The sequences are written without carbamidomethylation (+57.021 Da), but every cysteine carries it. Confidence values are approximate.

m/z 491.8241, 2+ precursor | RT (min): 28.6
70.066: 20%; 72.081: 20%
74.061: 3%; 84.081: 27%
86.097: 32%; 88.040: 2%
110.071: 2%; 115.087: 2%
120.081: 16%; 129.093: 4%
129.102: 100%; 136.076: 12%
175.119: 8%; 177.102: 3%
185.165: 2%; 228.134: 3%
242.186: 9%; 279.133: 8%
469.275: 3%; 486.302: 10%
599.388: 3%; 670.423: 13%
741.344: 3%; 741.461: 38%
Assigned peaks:
y1 +R	175.119
y4 +PTI	486.302
y5 +L	599.388
y6 +A	670.423
y7 +A	741.461
b2 +LK	242.186
y4-17	469.275
imm P	70.066
imm T	74.061
imm K-17	84.081
imm L/I	86.097
Proposed sequence: LKAALPTIR (confidence 0.99)
Molecular formula: C45H83N13O11
Calculated monoisotopic mass: 981.6335 Da
Precursor mass error: +0.1 ppm
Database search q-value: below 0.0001
From protein: Phosphoglycerate kinase (pgk, B8H4J9)
Location: 37-45
Observed mass: 981.634 Da
Order not fixed by the main ion series: L1-K2, P6-I8

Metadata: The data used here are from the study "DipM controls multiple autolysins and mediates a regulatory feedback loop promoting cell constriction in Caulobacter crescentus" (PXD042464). Sample from Caulobacter vibrioides. Recorded for this sample: strain: NA1000 derivative; material: cells; extract: anti-FLAG co-immunoprecipitation after formaldehyde crosslinking. Cleavage enzyme: trypsin. Fragmentation was carried out by HCD, with Q Exactive Plus as the instrument.